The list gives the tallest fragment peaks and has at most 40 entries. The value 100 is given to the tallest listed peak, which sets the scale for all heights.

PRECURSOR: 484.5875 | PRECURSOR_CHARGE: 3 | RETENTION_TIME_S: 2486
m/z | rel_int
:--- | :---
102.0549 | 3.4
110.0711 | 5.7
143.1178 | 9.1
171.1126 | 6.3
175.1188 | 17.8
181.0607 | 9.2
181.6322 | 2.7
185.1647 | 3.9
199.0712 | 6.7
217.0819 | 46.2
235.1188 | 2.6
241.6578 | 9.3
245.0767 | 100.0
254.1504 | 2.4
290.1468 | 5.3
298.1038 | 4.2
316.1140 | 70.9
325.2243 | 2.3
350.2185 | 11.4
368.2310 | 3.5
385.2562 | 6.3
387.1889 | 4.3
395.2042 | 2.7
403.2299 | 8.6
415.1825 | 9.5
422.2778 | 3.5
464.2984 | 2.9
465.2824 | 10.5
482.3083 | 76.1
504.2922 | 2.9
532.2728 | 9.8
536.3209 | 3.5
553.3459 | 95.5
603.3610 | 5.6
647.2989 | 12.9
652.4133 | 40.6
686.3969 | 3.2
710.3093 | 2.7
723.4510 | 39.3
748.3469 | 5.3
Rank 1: VIHPGVTTDEIDR [good, 90%]
Chemical formula: C62H102N18O22
Calculated monoisotopic mass: 1450.7416 Da
Explained intensity: 14%
Source protein: Methionine aminopeptidase 1A (MAP1A, Q9SLN5)
Precursor neutral mass: 1450.741 Da
Order not fixed by the main ion series: V1-H3, P4-G5
Peak labels: imm. E (102.0549), imm. H (110.0711), y(1) (175.1188), a(2) (185.1647), y(2) (290.1468), b(3) (350.2185), y(3) (403.2299), b(5) (504.2922), y(4) (532.2728), b(6) (603.3610), y(5) (647.2989), b(7)-18 (686.3969), y(6) (748.3469)
Apparently also in the isolation window: DEAVAPPLR, 2+, precursor 484.26. Ions: b(2) (245.0767), b(3) (316.1140), y(3) (385.2562), b(4) (415.1825), y(4) (482.3083), y(5) (553.3459), y(6) (652.4133), y(7) (723.4510)

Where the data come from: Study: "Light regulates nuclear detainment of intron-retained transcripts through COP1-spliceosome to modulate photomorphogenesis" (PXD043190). The sample derives from Arabidopsis thaliana. Enzymatic digestion was performed using trypsin. The peptide ions were fragmented by HCD; the mass spectrometer was Orbitrap Fusion.